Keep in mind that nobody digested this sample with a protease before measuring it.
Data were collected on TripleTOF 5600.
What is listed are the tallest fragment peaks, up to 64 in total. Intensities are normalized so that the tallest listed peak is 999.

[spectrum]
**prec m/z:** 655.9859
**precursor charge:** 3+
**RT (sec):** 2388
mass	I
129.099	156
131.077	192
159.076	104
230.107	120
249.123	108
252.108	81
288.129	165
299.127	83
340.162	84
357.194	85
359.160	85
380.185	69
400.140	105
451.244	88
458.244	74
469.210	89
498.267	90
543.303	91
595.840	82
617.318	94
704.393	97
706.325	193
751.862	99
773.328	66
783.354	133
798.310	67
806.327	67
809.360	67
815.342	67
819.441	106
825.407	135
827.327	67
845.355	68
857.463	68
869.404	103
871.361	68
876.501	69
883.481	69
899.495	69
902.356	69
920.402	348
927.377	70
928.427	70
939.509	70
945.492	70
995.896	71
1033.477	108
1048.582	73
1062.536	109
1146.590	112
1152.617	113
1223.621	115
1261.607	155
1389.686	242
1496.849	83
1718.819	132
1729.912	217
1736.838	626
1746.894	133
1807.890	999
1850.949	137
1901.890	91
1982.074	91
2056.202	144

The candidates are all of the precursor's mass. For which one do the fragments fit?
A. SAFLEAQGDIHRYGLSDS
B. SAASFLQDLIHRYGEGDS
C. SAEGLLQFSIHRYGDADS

Result: B, SAASFLQDLIHRYGEGDS. Matched ions (b and y): 2 for A, 12 for B and 7 for C.

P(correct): 0.99
Peak identities: y7 at 783.354, y8 at 920.402, y9 at 1033.477, y10 at 1146.590, y11 at 1261.607, y12 at 1389.686, y14^2 at 825.407, y15 at 1736.838, y16 at 1807.890, b2 at 159.076, b3 at 230.107, b13^2 at 751.862, y8-18 at 902.356, y15-18 at 1718.819, b4-18 at 299.127, a2 at 131.077